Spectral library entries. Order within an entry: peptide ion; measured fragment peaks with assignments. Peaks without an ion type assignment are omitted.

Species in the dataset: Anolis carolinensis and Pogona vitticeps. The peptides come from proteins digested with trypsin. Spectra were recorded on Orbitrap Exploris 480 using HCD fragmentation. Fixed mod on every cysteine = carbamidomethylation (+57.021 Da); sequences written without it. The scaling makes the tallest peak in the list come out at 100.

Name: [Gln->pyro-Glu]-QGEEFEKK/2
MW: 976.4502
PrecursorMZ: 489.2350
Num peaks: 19
120.081 4 F immonium
129.103 100 y1-H2O
130.087 22 y1-NH3
147.113 24 y1
169.062 5 b2
257.198 7 y2-H2O
270.111 3 a3
275.209 14 y2
298.105 8 b3
331.679 5 y5-H2O^2+
386.240 5 y3-H2O
396.202 4 y6-H2O^2+
404.252 4 y3
409.135 4 b4-H2O
427.148 8 b4
480.229 6 precursor-H2O^2+
551.319 13 y4
662.350 6 y5-H2O
680.357 8 y5
Confidence in the match: confident

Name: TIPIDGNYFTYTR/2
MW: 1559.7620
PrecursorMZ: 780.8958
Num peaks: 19
120.081 16 F immonium
136.076 20 Y immonium
175.120 10 y1
183.150 78 internal IP-CO
187.145 48 a2
197.129 6 b2-H2O
211.145 21 internal IP
215.139 9 b2
326.171 19 internal PID
439.232 6 y3
540.283 13 y4
673.825 41 y11^2+
687.343 21 y5
850.416 19 y6
964.459 8 y7
1021.482 39 y8
1136.502 100 y9
1249.603 27 y10
1346.647 41 y11
Confidence in the match: confident